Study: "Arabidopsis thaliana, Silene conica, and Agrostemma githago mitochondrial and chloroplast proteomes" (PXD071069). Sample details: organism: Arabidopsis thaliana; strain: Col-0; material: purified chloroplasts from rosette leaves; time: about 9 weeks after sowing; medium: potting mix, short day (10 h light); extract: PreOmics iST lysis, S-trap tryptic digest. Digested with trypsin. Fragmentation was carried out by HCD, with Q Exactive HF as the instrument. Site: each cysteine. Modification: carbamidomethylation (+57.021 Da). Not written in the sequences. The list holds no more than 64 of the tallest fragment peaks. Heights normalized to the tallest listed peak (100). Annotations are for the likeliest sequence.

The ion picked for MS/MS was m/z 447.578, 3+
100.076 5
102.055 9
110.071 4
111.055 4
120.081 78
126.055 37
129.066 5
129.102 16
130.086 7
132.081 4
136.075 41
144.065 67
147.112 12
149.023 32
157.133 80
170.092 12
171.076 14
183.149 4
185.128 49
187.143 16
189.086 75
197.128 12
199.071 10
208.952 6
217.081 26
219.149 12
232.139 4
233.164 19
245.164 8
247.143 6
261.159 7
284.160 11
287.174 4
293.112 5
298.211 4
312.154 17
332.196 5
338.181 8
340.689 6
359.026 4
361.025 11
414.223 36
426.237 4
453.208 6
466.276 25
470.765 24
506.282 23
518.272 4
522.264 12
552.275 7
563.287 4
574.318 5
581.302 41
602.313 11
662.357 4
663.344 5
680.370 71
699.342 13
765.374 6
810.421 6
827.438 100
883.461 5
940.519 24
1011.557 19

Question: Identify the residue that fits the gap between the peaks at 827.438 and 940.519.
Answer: The gap comes to 113.081. The residue that fits is leucine or isoleucine (L/I), residue mass 113.084.

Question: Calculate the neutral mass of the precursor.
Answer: The value is 1339.712 Da, the product of (m/z − 1.00728) and 3.

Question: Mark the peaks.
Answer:
- 147.112: y1
- 466.276: y3
- 581.302: y4
- 680.370: y5
- 340.689: y5 2+
- 827.438: y6
- 414.223: y6 2+
- 940.519: y7
- 470.765: y7 2+
- 1011.557: y8
- 506.282: y8 2+
- 217.081: b2
- 129.102: y1-H2O
- 130.086: y1-NH3
- 563.287: y4-H2O
- 662.357: y5-H2O
- 663.344: y5-NH3
- 199.071: b2-H2O
- 312.154: b3-H2O
- 189.086: a2
- 157.133: int(IA-CO)
- 185.128: int(IA)
- 219.149: int(FV-CO)
- 233.164: int(LF-CO)
- 247.143: int(FV)
- 261.159: int(LF)
- 298.211: int(IAL)
- 332.196: int(ALF)
- 518.272: int(FVDR)
- 120.081: immonium F
- 136.075: immonium Y

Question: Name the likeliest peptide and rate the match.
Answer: DTIALFVDRYK (99%)